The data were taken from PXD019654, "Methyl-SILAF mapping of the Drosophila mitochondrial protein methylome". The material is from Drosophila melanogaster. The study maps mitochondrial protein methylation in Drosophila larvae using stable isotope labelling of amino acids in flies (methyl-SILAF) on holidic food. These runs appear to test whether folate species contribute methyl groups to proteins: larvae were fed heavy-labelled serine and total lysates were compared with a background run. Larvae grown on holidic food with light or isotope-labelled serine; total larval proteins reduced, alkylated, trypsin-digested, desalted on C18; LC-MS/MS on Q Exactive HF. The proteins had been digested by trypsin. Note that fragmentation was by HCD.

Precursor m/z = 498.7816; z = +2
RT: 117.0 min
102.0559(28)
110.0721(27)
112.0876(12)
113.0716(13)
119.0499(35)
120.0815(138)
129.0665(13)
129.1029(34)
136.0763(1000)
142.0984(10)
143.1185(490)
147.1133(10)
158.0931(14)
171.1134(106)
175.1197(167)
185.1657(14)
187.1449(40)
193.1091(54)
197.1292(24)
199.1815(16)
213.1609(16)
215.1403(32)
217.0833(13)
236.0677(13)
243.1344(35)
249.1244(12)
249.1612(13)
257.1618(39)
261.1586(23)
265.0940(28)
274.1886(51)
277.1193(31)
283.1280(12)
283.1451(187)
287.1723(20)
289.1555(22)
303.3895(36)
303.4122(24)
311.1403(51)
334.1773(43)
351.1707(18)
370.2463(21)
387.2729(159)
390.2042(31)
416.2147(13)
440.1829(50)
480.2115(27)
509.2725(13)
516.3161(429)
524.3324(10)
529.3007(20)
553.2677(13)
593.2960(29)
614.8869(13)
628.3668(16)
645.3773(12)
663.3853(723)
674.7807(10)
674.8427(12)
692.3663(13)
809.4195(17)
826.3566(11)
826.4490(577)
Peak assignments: 175.1197 [y1]; 274.1886 [y2]; 387.2729 [y3]; 516.3161 [y4]; 663.3853 [y5]; 826.4490 [y6]; 171.1134 [b2]; 334.1773 [b3]; 158.0931 [y1-NH3]; 257.1618 [y2-NH3]; 370.2463 [y3-NH3]; 645.3773 [y5-H2O]; 809.4195 [y6-NH3]; 143.1185 [a2]; 185.1657 [internal-LV-CO]; 213.1609 [internal-LV]; 215.1403 [internal-EL-CO]; 243.1344 [internal-EL]; 249.1244 [internal-FE-CO]; 277.1193 [internal-FE]; 283.1451 [internal-YF-CO]; 311.1403 [internal-YF]; 390.2042 [internal-FEL]; 440.1829 [internal-YFE]; 553.2677 [internal-LYFE]; 102.0559 [Imm-E]; 112.0876 [Imm-R-NH3]; 120.0815 [Imm-F]; 136.0763 [Imm-Y]
Candidate: GLYFELVR
P(correct): 0.99
Runners-up: -
Modified residues: none
Formula: C48H73N11O12
Calculated mass: 995.5440 Da
Mass error: +4.6 ppm
Share of listed intensity explained: 87%
Cleavages seen: 6 of 7
Observed mass: 995.549 Da
Residues the ladder does not order: G1-L2